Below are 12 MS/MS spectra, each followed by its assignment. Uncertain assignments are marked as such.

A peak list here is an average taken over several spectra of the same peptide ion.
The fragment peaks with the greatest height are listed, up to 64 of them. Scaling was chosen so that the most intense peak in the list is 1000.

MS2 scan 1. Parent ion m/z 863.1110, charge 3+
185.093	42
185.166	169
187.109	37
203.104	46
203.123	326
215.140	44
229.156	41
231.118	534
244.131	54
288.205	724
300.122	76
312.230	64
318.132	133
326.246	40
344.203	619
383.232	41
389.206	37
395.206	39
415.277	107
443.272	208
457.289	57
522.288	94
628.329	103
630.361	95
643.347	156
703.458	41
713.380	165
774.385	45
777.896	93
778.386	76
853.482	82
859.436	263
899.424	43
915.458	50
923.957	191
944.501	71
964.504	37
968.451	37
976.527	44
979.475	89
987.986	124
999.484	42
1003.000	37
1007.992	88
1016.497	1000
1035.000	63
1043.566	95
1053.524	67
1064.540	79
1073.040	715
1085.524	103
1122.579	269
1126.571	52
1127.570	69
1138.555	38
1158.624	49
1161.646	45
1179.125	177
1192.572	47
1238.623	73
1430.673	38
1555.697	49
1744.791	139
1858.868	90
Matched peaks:
y2: 288.205
y5: 630.361
y9: 1043.566
y9(2+): 522.288
y11(2+): 628.329
y13(2+): 713.380
y14(2+): 777.896
y15(2+): 859.436
y16(2+): 923.957
y17(2+): 987.986
y18(2+): 1016.497
y19(2+): 1073.040
y20(2+): 1122.579
y21(2+): 1179.125
b2: 231.118
b3: 344.203
b4: 443.272
y11-NH3: 1238.623
y18-NH3(2+): 1007.992
a2: 203.123
a4: 415.277
int(VLV): 312.230
int(LVL): 326.246
y14(2+) M+1: 778.386
Proposed peptides:
1) MVLVLGQEYEGLPDAARDLNDLR	99%

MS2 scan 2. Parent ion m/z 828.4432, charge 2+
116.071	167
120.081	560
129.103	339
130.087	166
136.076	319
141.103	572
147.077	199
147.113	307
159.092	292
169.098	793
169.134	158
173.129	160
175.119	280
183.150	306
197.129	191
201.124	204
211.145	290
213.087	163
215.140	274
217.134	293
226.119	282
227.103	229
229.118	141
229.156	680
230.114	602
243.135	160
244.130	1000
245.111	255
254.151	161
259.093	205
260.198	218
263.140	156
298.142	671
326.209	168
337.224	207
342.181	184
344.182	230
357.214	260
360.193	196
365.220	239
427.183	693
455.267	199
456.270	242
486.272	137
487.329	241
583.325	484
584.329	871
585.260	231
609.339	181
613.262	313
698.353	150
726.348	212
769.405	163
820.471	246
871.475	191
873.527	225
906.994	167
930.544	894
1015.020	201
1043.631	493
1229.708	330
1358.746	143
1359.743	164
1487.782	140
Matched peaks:
y1: 147.113
y2: 260.198
y4: 487.329
y7: 873.527
y8: 930.544
y9: 1043.631
y10: 1229.708
y11: 1358.746
y12: 1487.782
b2: 169.098
b3: 298.142
b4: 427.183
b5: 613.262
b6: 726.348
y1-H2O: 129.103
y1-NH3: 130.087
a2: 141.103
a5: 585.260
a6: 698.353
immonium W: 159.092
y11 M+1: 1359.743
Proposed peptides:
1) PAEEWLGSWINLLK	99%

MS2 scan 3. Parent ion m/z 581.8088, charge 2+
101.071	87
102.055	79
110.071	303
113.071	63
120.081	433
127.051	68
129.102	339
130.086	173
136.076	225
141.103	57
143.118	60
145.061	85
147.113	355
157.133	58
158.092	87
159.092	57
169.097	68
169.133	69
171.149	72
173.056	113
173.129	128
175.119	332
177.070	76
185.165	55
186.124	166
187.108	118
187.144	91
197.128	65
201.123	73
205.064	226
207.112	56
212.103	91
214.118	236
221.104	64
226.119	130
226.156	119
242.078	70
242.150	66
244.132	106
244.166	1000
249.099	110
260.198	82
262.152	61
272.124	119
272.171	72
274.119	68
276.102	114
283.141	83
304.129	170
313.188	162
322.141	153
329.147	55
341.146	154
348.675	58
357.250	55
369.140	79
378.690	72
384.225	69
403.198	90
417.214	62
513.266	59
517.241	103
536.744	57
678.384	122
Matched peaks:
y1: 147.113
y2: 244.166
y3: 357.250
y6: 678.384
b2: 173.056
b3: 272.124
y1-H2O: 129.102
y1-NH3: 130.086
y2-H2O: 226.156
b4-NH3: 369.140
a2: 145.061
a3: 244.132
int(SFS-H2O): 304.129
int(VNV): 313.188
int(SFS): 322.141
immonium F: 120.081
Proposed peptides:
1) N[Deamidated]GVNVSFSIPK	99%

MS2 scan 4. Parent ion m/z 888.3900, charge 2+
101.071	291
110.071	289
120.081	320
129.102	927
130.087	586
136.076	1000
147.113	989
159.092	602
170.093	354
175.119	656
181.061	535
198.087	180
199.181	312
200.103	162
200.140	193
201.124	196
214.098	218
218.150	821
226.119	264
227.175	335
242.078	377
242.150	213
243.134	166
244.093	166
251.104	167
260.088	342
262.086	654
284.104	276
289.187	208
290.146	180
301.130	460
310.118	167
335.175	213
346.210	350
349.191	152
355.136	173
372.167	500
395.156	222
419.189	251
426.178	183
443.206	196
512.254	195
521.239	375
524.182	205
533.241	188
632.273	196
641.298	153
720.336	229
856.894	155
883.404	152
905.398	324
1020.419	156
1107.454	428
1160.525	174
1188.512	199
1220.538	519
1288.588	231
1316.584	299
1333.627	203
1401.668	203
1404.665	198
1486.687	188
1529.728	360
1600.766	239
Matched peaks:
y1: 147.113
y3: 335.175
y5: 521.239
y7: 720.336
y8: 883.404
b2: 262.086
b4: 524.182
y1-H2O: 129.102
y1-NH3: 130.087
y6-NH3: 632.273
b2-CH4SO: 198.087
int(GEG): 244.093
immonium Q: 101.071
immonium F: 120.081
immonium Y: 136.076
Proposed peptides:
1) NM[Oxidation]FDLANAYAQGEGMK	90%

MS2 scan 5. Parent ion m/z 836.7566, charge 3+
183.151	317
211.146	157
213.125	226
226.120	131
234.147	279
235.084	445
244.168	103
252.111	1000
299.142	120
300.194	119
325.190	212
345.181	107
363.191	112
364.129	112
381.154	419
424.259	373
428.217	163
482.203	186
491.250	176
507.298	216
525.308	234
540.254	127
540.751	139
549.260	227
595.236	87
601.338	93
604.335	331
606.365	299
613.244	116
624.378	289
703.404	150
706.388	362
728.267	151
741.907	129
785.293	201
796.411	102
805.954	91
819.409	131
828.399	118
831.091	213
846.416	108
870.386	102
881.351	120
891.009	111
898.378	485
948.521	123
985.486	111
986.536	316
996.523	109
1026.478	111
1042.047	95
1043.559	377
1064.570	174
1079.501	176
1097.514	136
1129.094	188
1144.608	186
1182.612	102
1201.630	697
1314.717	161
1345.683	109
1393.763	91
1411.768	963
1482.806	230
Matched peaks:
y2: 234.147
y3: 363.191
y4: 491.250
y5: 604.335
y6: 703.404
y8: 986.536
y9: 1043.559
y10: 1144.608
y11: 1201.630
y12: 1314.717
y13: 1411.768
y13(2+): 706.388
y14: 1482.806
y14(2+): 741.907
y15(2+): 805.954
y17(2+): 891.009
y18(2+): 948.521
y20(2+): 1064.570
y21(2+): 1129.094
b2: 252.111
b3: 381.154
b4: 482.203
b5: 613.244
b6: 728.267
b7: 785.293
b8: 898.378
b9: 1026.478
b10: 1097.514
b10(2+): 549.260
y3-H2O: 345.181
y13-H2O: 1393.763
b2-NH3: 235.084
b3-NH3: 364.129
b5-H2O: 595.236
b8-NH3: 881.351
b10-H2O: 1079.501
b10-H2O(2+): 540.254
b10-NH3(2+): 540.751
a8: 870.386
p-NH3(3+): 831.091
int(PI-CO): 183.151
int(PI): 211.146
Proposed peptides:
1) NHETMN[Deamidated]GIKAPIGTGPWVLQESK	99%

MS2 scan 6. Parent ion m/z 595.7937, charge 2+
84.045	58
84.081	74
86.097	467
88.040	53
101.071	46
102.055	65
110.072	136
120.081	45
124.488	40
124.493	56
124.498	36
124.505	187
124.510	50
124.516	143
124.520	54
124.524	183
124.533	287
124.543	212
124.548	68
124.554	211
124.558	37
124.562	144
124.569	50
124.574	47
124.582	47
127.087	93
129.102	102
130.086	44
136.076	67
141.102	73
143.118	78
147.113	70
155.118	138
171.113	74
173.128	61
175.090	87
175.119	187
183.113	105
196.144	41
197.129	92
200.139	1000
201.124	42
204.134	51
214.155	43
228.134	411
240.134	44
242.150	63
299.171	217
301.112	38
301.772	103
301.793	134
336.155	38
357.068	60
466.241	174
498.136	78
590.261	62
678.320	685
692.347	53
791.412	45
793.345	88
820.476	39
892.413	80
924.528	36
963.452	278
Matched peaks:
y1: 175.119
y3: 466.241
y5: 678.320
y6: 793.345
y7: 892.413
y8: 963.452
b2: 228.134
b3: 299.171
a2: 200.139
int(AV-CO): 143.118
int(AV): 171.113
immonium Q-NH3: 84.045
immonium L/I: 86.097
immonium D: 88.040
immonium Q: 101.071
immonium Y: 136.076
Proposed peptides:
1) NIAVDPDYQR	99%

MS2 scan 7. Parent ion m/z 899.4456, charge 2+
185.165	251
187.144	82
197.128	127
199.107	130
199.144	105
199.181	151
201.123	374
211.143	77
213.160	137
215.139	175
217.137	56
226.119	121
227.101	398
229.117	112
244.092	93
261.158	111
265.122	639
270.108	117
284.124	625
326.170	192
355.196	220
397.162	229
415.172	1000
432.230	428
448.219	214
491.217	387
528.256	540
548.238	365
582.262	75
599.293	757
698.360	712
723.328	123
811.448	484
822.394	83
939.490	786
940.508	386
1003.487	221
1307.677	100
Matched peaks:
y2: 265.122
y4: 491.217
y5: 548.238
b3: 415.172
b4: 528.256
b5: 599.293
b6: 698.360
b7: 811.448
b13: 1307.677
y2-CH4SO: 201.123
b3-H2O: 397.162
b5-NH3: 582.262
int(VL-CO): 185.165
int(PE-CO): 199.107
int(LP): 211.143
int(VL): 213.160
int(PE): 227.101
int(EV): 229.117
int(PGD): 270.108
int(GPE): 284.124
int(PEV): 326.170
Proposed peptides:
1) NYHIAVLPGDGIGPEVM[Oxidation]	99%

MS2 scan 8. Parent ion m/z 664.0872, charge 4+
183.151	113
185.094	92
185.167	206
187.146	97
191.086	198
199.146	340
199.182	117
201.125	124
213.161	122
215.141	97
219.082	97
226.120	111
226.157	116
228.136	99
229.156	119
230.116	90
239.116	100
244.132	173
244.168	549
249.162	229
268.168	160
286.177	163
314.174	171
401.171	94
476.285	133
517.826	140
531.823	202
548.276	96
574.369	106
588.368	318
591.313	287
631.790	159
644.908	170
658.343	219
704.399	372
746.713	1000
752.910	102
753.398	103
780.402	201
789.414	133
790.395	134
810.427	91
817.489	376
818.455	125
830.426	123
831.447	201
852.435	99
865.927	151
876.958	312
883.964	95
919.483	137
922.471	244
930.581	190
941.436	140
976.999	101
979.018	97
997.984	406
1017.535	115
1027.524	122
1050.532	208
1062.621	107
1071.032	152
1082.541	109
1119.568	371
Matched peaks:
y7: 831.447
y8: 1017.535
y13(2+): 830.426
y14(2+): 865.927
y15(2+): 922.471
y16(2+): 979.018
y20(3+): 780.402
b8: 810.427
y18-NH3(2+): 1082.541
Proposed peptides:
1) NSIASSHILALNYDHWHYSVVAR	90%

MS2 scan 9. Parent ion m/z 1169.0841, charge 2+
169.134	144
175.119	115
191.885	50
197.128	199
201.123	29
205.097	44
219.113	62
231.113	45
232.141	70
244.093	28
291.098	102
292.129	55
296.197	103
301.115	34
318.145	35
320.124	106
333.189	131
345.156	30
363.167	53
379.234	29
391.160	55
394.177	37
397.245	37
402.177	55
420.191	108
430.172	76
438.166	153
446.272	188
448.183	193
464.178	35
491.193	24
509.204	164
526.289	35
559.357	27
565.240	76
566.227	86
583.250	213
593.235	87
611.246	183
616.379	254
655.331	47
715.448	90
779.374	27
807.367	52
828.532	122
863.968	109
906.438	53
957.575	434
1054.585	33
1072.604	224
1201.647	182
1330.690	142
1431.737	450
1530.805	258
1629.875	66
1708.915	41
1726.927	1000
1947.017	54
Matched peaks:
y1: 175.119
y2: 232.141
y3: 333.189
y4: 446.272
y5: 559.357
y6: 616.379
y7: 715.448
y8: 828.532
y9: 957.575
y10: 1072.604
y11: 1201.647
y12: 1330.690
y13: 1431.737
y14: 1530.805
y15: 1629.875
y16: 1726.927
y16(2+): 863.968
y18: 1947.017
b3: 320.124
b4: 391.160
b5: 448.183
b6: 611.246
b8: 807.367
b9: 906.438
y10-H2O: 1054.585
y16-H2O: 1708.915
b5-H2O: 430.172
b6-H2O: 593.235
a3: 292.129
a4: 363.167
a5: 420.191
a6: 583.250
a8: 779.374
int(PV-CO): 169.134
int(PV): 197.128
int(VT): 201.123
int(GF): 205.097
int(FA): 219.113
int(PVV): 296.197
int(GYP): 318.145
int(PVVT): 397.245
int(PVVTE): 526.289
int(PVVTEE): 655.331
Proposed peptides:
1) N[Deamidated]GFAGYPVVTEEN[Deamidated]ELVGIITGR	99%

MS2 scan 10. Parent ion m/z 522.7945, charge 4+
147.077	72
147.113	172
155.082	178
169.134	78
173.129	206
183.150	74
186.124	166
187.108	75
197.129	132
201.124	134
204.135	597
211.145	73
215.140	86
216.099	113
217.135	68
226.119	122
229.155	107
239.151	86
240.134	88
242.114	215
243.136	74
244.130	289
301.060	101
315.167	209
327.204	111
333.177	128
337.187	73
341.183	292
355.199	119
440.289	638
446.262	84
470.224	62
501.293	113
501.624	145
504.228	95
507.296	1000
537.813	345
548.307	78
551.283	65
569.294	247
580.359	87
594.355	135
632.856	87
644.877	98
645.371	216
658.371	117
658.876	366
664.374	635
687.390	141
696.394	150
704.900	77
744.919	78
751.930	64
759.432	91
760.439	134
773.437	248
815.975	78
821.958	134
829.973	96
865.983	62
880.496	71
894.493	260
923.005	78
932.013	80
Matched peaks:
y1: 147.113
y2: 204.135
y3: 333.177
y4: 446.262
y11(2+): 632.856
y13(2+): 760.439
y13(3+): 507.296
y17(3+): 645.371
y18(3+): 664.374
b2: 155.082
b3: 242.114
b4: 355.199
b6: 569.294
b15(2+): 821.958
b15(3+): 548.307
y2-H2O: 186.124
y2-NH3: 187.108
y3-H2O: 315.167
y13-NH3(2+): 751.930
b4-H2O: 337.187
b6-H2O: 551.283
b14-NH3(2+): 744.919
a4: 327.204
int(PV-CO): 169.134
int(SL-CO): 173.129
int(PV): 197.129
int(SL): 201.124
int(TL): 215.140
int(LE): 243.136
Proposed peptides:
1) PGSLVDVRPVRDTLHLEGK	99%

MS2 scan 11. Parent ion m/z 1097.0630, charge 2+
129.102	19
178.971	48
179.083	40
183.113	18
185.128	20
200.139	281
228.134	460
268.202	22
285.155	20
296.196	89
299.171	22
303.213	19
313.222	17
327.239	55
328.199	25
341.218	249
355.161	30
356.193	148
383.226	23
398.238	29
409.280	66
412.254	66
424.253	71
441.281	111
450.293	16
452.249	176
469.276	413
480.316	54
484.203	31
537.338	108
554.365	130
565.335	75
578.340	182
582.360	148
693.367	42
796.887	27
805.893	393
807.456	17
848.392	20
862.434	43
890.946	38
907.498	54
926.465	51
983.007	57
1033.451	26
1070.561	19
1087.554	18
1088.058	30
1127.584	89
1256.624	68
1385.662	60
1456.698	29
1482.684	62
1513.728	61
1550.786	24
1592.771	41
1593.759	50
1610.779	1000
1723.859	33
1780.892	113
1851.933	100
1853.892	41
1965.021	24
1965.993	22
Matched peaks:
y2: 303.213
y4: 578.340
y5: 693.367
y7: 907.498
y8: 1070.561
y9: 1127.584
y10: 1256.624
y11: 1385.662
y12: 1456.698
y13: 1513.728
y14: 1610.779
y14(2+): 805.893
y15: 1723.859
y15(2+): 862.434
y16: 1780.892
y16(2+): 890.946
y17: 1851.933
y17(2+): 926.465
y18: 1965.021
y18(2+): 983.007
y1-H2O: 129.102
y14-H2O: 1592.771
y14-NH3: 1593.759
y14-H2O(2+): 796.887
b5-H2O: 452.249
b6-H2O: 565.335
p-H2O(2+): 1088.058
int(IA): 185.128
int(PGAE): 355.161
int(PGAEE): 484.203
y18 M+1: 1965.993
Proposed peptides:
1) N[Deamidated]IIAGLPGAEEGYTLDQFRK	99%

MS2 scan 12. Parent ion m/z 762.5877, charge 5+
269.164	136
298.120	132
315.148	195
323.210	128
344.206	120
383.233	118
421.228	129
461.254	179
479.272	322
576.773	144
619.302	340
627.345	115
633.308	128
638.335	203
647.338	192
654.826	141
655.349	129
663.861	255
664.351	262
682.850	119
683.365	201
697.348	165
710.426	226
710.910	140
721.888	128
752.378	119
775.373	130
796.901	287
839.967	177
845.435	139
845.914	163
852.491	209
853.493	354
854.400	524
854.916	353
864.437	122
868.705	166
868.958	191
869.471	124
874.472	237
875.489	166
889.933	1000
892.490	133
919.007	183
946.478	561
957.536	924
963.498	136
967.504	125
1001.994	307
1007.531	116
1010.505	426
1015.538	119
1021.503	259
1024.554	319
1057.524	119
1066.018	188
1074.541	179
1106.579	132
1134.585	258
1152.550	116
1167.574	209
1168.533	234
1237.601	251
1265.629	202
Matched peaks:
y5: 647.338
y7(2+): 421.228
y12(2+): 710.426
y15(2+): 839.967
y16(2+): 875.489
y17(2+): 919.007
y19(2+): 1024.554
y19(3+): 683.365
b21(2+): 1066.018
y18-NH3(2+): 967.504
y19-H2O(2+): 1015.538
b20-H2O(2+): 1021.503
Proposed peptides:
1) M[Oxidation]SPAVEKAIM[Oxidation]ASDLGLN[Deamidated]PNSAGSDIRVPLPPLTEER	55%

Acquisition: Organism(s): Escherichia coli. Fragmentation by HCD.